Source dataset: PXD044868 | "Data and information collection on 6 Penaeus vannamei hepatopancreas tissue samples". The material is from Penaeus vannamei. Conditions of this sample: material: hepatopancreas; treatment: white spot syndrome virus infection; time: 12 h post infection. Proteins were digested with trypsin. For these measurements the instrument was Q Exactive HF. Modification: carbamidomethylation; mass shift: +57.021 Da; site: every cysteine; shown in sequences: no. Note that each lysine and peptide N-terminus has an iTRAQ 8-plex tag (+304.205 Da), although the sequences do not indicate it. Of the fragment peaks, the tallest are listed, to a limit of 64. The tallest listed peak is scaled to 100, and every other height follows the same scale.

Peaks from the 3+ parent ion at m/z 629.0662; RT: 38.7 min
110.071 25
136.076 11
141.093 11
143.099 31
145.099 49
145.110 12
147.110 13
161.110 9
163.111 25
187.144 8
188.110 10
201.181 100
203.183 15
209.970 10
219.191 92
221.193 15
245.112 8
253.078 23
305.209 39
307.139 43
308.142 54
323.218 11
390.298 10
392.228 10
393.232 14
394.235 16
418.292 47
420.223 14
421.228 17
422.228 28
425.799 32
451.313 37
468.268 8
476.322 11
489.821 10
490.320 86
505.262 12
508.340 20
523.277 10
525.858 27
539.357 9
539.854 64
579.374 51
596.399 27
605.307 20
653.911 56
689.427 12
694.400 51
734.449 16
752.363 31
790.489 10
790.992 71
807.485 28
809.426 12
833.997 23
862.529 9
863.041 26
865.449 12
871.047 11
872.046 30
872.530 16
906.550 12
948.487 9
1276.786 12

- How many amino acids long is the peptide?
  9 residues long.

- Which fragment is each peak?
  * 451.313 = y1
* 508.340 = y2
* 579.374 = y3
* 694.400 = y4
* 807.485 = y5
* 906.550 = y6
* 734.449 = y8^2+
* 418.292 = b1
* 425.799 = b2^2+
* 490.320 = b3^2+
* 539.854 = b4^2+
* 596.399 = b5^2+
* 653.911 = b6^2+
* 689.427 = b7^2+
* 390.298 = a1
* 305.209 = whole tag

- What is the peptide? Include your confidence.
  IKEVIDAGK (99%)

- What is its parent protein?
  Adenylate kinase 2, mitochondrial (C7M84_007681, A0A3R7PQF1), residues 60 to 68.